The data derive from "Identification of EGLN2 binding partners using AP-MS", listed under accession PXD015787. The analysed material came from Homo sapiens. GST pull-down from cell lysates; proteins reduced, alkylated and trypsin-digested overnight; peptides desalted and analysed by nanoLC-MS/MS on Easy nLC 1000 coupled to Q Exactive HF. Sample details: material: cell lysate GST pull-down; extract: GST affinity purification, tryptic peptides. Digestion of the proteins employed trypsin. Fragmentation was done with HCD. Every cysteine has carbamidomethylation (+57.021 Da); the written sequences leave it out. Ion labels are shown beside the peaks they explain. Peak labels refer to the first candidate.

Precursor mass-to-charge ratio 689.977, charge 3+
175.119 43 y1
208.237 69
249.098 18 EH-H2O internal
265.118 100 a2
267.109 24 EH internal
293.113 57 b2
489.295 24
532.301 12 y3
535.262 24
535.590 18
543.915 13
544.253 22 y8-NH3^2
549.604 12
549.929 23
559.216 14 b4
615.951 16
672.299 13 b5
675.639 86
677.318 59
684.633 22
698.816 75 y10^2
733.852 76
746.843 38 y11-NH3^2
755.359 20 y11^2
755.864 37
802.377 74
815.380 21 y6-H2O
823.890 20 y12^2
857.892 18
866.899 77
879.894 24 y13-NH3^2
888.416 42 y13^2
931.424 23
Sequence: YEEHLYERDEGDK[Carbamyl]WR
Chance of being right: 0.35
Alternative assignments: none of these (confidence 0.65)